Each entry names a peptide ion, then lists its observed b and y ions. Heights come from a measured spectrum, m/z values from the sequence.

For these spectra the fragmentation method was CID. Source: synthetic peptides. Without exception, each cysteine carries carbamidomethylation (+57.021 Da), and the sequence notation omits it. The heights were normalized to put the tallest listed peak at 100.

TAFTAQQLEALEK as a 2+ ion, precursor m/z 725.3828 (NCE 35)
276.155 11 y(2)
320.160 10 b(3)
389.239 11 y(3)
421.208 11 b(4)
460.277 35 y(4)
479.764 1 y(8)++
492.245 11 b(5)
515.282 3 y(9)++
565.806 4 y(10)++
589.319 28 y(5)
620.304 6 b(6)
639.340 100 y(11)++
674.859 1 y(12)++
702.403 31 y(6)
748.362 8 b(7)
830.462 27 y(7)
861.446 17 b(8)
958.520 54 y(8)
990.489 22 b(9)
1029.557 35 y(9)
1061.526 10 b(10)
1130.605 45 y(10)
1174.610 16 b(11)
1277.674 9 y(11)
1303.653 20 b(12)
1348.711 1 y(12)

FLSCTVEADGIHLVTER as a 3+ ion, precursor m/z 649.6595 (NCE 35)
203.108 1 y(3)++
261.160 5 b(2)
304.162 1 y(2)
309.184 1 y(5)++
348.192 2 b(3)
377.714 1 y(6)++
405.209 1 y(3)
434.256 1 y(7)++
462.767 5 y(8)++
504.278 1 y(4)
508.222 1 b(4)
520.280 1 y(9)++
555.799 3 y(10)++
609.270 1 b(5)
617.362 1 y(5)
620.320 8 y(11)++
665.808 1 b(12)++
669.854 6 y(12)++
708.339 1 b(6)
720.378 10 y(13)++
722.350 1 b(13)++
754.421 1 y(6)
771.885 1 b(14)++
800.393 10 y(14)++
822.409 1 b(15)++
837.381 1 b(7)
843.909 100 y(15)++
867.505 1 y(7)
900.451 3 y(16)++
908.418 1 b(8)
924.526 1 y(8)
1023.445 1 b(9)
1039.553 1 y(9)
1080.467 1 b(10)
1110.590 1 y(10)
1193.551 1 b(11)
1239.633 1 y(11)

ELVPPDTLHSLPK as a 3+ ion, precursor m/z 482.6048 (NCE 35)
147.113 1 y(1)
243.134 1 b(2)
244.166 1 y(2)
291.174 1 y(5)++
342.202 1 b(3)
347.716 1 y(6)++
357.250 1 y(3)
398.240 1 y(7)++
439.255 1 b(4)
444.282 1 y(4)
455.753 1 y(8)++
501.766 1 b(9)++
504.280 5 y(9)++
536.308 2 b(5)
552.806 100 y(10)++
581.341 1 y(5)
602.340 3 y(11)++
650.351 1 b(12)++
651.335 1 b(6)
658.882 1 y(12)++
694.425 1 y(6)
752.383 1 b(7)
795.472 1 y(7)
865.467 1 b(8)
1007.552 1 y(9)